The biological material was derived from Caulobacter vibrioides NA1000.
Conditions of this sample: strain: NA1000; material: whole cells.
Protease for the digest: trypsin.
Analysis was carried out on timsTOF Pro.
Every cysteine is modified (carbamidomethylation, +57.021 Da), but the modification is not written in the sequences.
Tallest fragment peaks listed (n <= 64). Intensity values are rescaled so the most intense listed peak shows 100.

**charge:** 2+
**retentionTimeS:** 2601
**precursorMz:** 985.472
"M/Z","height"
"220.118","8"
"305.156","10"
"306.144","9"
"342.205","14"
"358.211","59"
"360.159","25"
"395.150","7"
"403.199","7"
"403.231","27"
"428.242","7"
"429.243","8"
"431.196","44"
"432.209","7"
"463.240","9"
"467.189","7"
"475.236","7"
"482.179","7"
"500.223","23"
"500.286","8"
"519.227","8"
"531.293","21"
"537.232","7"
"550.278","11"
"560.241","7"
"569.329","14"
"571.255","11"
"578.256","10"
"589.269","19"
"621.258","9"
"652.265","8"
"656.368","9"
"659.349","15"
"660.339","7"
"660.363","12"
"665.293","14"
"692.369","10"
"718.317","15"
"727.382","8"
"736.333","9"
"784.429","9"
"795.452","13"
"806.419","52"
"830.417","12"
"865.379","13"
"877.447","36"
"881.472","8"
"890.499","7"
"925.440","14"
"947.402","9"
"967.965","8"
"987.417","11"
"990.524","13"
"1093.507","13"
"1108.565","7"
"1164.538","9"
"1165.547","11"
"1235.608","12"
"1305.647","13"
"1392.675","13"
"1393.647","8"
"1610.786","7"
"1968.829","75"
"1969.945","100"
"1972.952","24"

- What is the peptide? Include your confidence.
  MDLAFSAEDLAFQQEVR
Probability correct: 99%

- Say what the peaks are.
  precursor = 1969.95 | y6 = 806.42 | b4 = 431.20 | y7 = 877.45 | y3 = 403.23 | b3 = 360.16 | y4 = 531.29 | y5 = 659.35 | b7-H2O = 718.32 | b6 = 665.29 | b8 = 865.38 | y12 = 1392.68 | y11 = 1305.65 | b11 iso1 = 1165.55 | b11 = 1164.54 | internal-AFS = 306.14 | b7 = 736.33 | y14 = 1610.79 | a4 = 403.20

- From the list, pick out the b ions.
  b3, b4, b6, b7, b8 and b11.